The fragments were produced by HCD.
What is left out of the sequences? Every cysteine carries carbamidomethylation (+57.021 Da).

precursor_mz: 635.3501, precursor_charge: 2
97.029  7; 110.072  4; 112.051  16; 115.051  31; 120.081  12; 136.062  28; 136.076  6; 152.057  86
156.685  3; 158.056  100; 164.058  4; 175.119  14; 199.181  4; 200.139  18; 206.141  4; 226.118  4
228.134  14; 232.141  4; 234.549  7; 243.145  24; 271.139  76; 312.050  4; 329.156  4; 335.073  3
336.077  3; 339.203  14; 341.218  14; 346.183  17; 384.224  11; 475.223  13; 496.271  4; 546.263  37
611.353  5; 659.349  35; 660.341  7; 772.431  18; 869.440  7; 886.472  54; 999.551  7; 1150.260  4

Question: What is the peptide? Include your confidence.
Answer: [+43.0058]-NLINLLAENGR (prob. 99%)

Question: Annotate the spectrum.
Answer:
y1: 175.119
y2: 232.141
y3: 346.183
y4: 475.223
y5: 546.263
y6: 659.349
y7: 772.431
y8: 886.472
y9: 999.551
b1: 158.056
b2: 271.139
b3: 384.224
b5: 611.353
y3-NH3: 329.156
y8-NH3: 869.440
a2: 243.145
int(IN-CO): 200.139
int(IN): 228.134
int(LIN): 341.218

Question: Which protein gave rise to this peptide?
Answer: ATP synthase peripheral stalk subunit OSCP, mitochondrial (ATP5PO, P48047), residues 107 to 117.